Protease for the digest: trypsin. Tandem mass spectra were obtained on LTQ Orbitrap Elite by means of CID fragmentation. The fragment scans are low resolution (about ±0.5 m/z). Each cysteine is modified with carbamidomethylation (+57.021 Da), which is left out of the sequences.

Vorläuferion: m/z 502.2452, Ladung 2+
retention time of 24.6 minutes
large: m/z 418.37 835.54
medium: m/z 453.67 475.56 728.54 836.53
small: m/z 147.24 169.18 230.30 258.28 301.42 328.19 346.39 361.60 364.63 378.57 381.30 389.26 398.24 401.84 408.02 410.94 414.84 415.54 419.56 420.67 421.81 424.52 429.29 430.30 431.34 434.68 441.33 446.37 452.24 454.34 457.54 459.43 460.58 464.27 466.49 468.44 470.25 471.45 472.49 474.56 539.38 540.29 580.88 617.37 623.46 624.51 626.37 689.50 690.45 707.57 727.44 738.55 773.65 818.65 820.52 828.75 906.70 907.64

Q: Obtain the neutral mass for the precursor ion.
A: The neutral mass is 1002.476 Da, from (m/z − 1.00728) × 2.

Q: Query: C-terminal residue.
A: K, lysine.

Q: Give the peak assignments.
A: 147.24 y1 +K, 738.55 y6, 835.54 y7 +P, 418.37 y7^2+, 453.67 y8^2+ +A, 169.18 b2 +PA, 836.53 y7 isotope

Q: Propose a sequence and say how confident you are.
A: PAPDNQFSK 99%

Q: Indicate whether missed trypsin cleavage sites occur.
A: It has none.

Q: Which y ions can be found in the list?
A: y1, y6, y7 and y8.

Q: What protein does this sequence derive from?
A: Cyclin-dependent kinase 12 (Cdk12, Q9VP22), residues 46 to 54.

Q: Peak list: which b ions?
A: b2.